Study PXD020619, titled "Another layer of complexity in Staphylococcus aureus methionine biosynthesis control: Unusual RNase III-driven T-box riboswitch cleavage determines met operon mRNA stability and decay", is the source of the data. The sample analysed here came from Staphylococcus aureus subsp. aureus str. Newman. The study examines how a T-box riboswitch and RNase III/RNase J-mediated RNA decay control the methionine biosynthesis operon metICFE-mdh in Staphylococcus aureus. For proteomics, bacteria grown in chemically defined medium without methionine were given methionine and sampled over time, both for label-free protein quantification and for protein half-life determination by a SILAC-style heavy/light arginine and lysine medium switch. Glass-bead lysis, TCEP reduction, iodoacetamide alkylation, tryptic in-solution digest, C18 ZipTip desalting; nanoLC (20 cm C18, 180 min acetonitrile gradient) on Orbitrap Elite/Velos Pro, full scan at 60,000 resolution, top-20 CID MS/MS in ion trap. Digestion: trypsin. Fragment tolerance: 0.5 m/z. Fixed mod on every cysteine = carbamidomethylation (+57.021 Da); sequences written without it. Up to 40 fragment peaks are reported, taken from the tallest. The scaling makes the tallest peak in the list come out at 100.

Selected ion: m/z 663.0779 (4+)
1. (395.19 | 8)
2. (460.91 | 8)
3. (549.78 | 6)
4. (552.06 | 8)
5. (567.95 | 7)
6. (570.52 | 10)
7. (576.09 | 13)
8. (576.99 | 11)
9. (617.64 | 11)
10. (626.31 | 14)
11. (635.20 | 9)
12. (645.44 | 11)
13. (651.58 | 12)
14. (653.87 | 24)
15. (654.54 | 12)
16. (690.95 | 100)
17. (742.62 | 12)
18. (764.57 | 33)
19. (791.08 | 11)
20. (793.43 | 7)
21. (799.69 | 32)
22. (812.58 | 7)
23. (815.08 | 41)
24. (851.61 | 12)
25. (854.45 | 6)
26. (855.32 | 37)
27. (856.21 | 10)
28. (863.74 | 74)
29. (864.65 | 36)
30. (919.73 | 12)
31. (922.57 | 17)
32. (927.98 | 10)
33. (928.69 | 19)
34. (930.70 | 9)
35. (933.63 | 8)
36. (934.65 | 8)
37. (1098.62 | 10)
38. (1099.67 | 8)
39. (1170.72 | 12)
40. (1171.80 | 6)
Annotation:
y6: 654.54
y12²⁺: 690.95
y13²⁺ +F: 764.57
y14²⁺ +T: 815.08
y21³⁺: 812.58
b8: 922.57
b11-H2O²⁺: 626.31
First choice: VDEEK(+8.01)DVVVTFPEEYHAEELAGK(+8.01), 90%
Chemical formula: C105[13C]12H177N23[15N]4O42
Theoretical neutral mass: 2648.2828 Da
Precursor mass error: -0.1 ppm
Matched intensity: 32%
Bonds covered: 6 of 22
Measured neutral mass: 2648.282 Da